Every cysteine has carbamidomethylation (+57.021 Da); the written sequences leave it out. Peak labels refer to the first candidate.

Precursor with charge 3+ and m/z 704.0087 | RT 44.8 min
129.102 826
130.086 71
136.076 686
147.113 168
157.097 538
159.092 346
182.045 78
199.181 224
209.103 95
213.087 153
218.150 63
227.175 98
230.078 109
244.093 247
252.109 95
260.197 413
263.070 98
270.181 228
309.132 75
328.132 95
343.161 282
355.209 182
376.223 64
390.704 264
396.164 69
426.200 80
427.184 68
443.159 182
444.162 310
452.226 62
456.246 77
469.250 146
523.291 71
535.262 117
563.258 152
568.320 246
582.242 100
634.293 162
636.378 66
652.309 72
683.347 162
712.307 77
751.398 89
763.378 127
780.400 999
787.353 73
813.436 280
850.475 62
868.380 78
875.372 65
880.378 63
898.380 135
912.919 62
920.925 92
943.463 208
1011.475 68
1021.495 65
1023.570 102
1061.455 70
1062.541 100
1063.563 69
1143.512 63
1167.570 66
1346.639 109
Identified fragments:
y1 +K 147.113
y2 +A 218.150
y3 +H 355.209
y4 +N 469.250
y5 +V 568.320
y6 +D 683.347
y7 +P 780.400
y7++ 390.704
y8 +Y 943.463
y12 1346.639
y16++ 920.925
b1 +[Carbamyl]-I 157.097
b2 +I 270.181
y1-NH3 130.086
y4-NH3 452.226
y7-NH3 763.378
a1 129.102
HA internal 209.103
PD internal 213.087
NH internal 252.109
GNH internal 309.132
GNHS internal 396.164
PDVN internal 426.200
PDVNH internal 563.258
PDVNHA internal 634.293
imm(Y) 136.076
imm(W) 159.092
Peptide candidates: {"[Carbamyl]-IIWGNHSSTQYPDVNHAK": "near certain"}
Mods: carbamylation on the N-terminus
Formula: C93H136N28O29
Calculated monoisotopic mass: 2109.0028 Da
Precursor mass error: +0.7 ppm
Share of listed intensity explained: 60%
Source protein: Malate dehydrogenase, cytoplasmic (MDH1, P40925)
Protein positions: 182-199
Organism: Homo sapiens
Stretches of unproven order: W3-H6, S7-Q10

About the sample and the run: The origin of the sample is Homo sapiens. Experimental condition: clinical group: histologically normal; time: adult; material: monocytes; extract: basic reversed-phase peptide fractionation; method: basic reversed-phase fractionation, LTQ Orbitrap Elite; fraction: 23. Ions fragmented via HCD.